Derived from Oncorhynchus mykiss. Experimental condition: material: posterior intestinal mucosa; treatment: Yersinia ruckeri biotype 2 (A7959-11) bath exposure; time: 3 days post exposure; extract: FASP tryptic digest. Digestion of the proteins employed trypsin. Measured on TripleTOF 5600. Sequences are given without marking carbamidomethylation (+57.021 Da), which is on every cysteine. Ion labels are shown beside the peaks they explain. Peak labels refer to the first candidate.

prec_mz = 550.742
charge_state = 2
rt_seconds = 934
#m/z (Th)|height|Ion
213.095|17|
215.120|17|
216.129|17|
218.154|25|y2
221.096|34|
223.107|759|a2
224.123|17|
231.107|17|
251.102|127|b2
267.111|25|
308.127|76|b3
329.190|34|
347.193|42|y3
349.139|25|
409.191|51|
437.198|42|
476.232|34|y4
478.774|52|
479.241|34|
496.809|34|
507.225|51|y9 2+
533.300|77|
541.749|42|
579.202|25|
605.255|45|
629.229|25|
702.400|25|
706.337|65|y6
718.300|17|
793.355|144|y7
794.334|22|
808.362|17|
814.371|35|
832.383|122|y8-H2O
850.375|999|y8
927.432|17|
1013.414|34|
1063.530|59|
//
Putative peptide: SYGSTEEEAK
Confidence: high, 99%
Competing matches: none
Molecular formula: C45H69N11O21
Monoisotopic mass: 1099.4669 Da
Share of listed intensity explained: 74%
Bond coverage: 7 of 9
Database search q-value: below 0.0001